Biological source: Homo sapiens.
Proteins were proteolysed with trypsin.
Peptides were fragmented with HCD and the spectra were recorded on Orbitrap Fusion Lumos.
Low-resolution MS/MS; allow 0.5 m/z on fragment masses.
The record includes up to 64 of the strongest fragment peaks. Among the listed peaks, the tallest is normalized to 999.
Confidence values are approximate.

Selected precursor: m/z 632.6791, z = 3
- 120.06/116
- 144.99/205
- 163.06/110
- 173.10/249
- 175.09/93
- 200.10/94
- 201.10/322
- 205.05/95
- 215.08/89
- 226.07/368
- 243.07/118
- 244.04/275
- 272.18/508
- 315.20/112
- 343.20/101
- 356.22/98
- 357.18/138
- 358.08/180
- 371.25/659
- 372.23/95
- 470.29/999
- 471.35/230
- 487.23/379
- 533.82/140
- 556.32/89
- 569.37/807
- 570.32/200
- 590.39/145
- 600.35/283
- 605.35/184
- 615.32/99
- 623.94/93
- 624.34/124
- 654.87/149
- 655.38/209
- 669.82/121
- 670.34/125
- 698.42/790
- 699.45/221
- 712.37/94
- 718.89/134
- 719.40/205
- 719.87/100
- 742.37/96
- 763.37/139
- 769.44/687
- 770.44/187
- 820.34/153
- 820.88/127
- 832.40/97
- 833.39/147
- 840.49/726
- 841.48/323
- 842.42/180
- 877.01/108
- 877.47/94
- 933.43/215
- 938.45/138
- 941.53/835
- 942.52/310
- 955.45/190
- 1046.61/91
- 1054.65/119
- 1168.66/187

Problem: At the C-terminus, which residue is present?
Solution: Arginine, i.e. R.

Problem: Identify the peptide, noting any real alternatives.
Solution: [Carbamyl]-TVNELQNLTAAEVVVPR [probable, 85%]; something else [outside chance, 15%]

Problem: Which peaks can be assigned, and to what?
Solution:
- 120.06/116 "none"
- 144.99/205 "b1+"
- 163.06/110 "none"
- 173.10/249 "none"
- 175.09/93 "y1+"
- 200.10/94 "none"
- 201.10/322 "none"
- 205.05/95 "none"
- 215.08/89 "none"
- 226.07/368 "b2-H2O+"
- 243.07/118 "none"
- 244.04/275 "b2+"
- 272.18/508 "y2+"
- 315.20/112 "none"
- 343.20/101 "none"
- 356.22/98 "none"
- 357.18/138 "none"
- 358.08/180 "b3+"
- 371.25/659 "y3+"
- 372.23/95 "y3+ iso1"
- 470.29/999 "y4+"
- 471.35/230 "none"
- 487.23/379 "b4+"
- 533.82/140 "none"
- 556.32/89 "none"
- 569.37/807 "y5+"
- 570.32/200 "y5+ iso1"
- 590.39/145 "none"
- 600.35/283 "none"
- 605.35/184 "none"
- 615.32/99 "none"
- 623.94/93 "none"
- 624.34/124 "none"
- 654.87/149 "none"
- 655.38/209 "b12-H2O++"
- 669.82/121 "none"
- 670.34/125 "none"
- 698.42/790 "y6+"
- 699.45/221 "y6+ iso1"
- 712.37/94 "none"
- 718.89/134 "none"
- 719.40/205 "none"
- 719.87/100 "none"
- 742.37/96 "none"
- 763.37/139 "b14++"
- 769.44/687 "y7+"
- 770.44/187 "y7+ iso1"
- 820.34/153 "none"
- 820.88/127 "none"
- 832.40/97 "none"
- 833.39/147 "none"
- 840.49/726 "y8+"
- 841.48/323 "y8+ iso1"
- 842.42/180 "none"
- 877.01/108 "none"
- 877.47/94 "none"
- 933.43/215 "none"
- 938.45/138 "none"
- 941.53/835 "y9+"
- 942.52/310 "y9+ iso1"
- 955.45/190 "b8+"
- 1046.61/91 "none"
- 1054.65/119 "y10+"
- 1168.66/187 "y11+"

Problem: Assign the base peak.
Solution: The peak at m/z 470.29 belongs to y4+, i.e. the last 4 residues (VVPR), charge 1+.

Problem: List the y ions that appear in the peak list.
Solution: y1, y2, y3, y4, y5, y6, y7, y8, y9, y10 and y11.